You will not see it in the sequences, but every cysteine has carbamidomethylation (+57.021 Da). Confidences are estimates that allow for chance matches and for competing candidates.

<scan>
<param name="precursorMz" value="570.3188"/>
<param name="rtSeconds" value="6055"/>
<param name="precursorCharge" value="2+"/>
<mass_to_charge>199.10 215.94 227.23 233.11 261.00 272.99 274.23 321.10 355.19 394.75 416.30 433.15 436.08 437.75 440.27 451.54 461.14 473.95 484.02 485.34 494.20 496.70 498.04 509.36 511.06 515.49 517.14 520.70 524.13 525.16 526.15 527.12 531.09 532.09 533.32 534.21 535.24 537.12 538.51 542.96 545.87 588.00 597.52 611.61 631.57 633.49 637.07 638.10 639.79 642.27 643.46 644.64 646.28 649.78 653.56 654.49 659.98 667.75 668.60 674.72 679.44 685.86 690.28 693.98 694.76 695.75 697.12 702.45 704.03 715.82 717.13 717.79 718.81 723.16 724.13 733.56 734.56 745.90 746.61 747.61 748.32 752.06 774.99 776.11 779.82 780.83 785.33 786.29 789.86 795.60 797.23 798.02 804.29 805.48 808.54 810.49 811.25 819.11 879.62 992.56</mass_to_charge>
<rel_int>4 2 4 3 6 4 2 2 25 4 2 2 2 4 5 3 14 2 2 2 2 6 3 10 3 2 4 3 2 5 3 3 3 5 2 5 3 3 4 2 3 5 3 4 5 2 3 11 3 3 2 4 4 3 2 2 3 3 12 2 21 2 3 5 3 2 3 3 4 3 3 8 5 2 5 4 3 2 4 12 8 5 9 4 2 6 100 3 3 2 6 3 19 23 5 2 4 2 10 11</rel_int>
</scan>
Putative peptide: LLQPGGIEALE
Probability correct: 99%
Other contenders: none in contention
Modifications: none
Monoisotopic mass: 1138.6234 Da
Precursor error: -0.3 ppm
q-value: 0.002
Residues whose order the peaks leave open: P4-G5, G6-I7
Fragment assignments:
* 261.00 = y2
* 461.14 = y4
* 785.33 = y8
* 227.23 = b2
* 355.19 = b3
* 509.36 = b5
* 679.44 = b7
* 808.54 = b8
* 879.62 = b9
* 992.56 = b10
* 199.10 = a2
* 786.29 = y8 isotope

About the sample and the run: Biological source: Schizosaccharomyces pombe OY26. Recorded for this sample: strain: oy26; material: whole cell lysate; extract: in-gel digest with GluC. Peptides were generated by digestion with Glu-C. The mass spectrometer used was LTQ Orbitrap Elite, with CID as the fragmentation method. Expect fragment mass errors of up to 0.5 m/z.